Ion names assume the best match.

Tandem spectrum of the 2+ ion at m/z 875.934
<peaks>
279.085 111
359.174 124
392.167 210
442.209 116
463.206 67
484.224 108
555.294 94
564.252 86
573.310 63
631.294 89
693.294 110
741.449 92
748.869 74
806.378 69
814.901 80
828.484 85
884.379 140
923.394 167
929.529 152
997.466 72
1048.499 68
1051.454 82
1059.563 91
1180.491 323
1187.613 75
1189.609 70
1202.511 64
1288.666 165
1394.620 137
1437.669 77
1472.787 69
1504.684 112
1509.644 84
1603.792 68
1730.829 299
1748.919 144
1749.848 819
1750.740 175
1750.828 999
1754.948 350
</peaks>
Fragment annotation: y(7)+ (741.449), y(8)+ (828.484), y(9)+ (929.529), y(11)+ (1187.613), y(12)+ (1288.666), y(14)+ (1472.787), b(2)+ (279.085), b(3)+ (392.167), b(4)+ (463.206), b(5)+ (564.252), b(6)+ (693.294), b(8)+ (923.394)
Leading candidate: M(ox)MLATEETSPDLVGIK
Reliability: uncertain, 50%
Alternatives: MM(ox)LATEETSPDLVGIK (uncertain, 45%)
Protein: Dystonin (DST, Q03001) | Residues: 5237-5252 | Species: Homo sapiens

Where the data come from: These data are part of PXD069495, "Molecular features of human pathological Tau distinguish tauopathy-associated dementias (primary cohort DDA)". The sample is from Homo sapiens. Conditions of this sample: material: cerebral cortex; clinical group: chronic traumatic encephalopathy; extract: sarkosyl-insoluble fraction. The protein sample was treated with trypsin for digestion. The mass spectrometer was timsTOF Pro.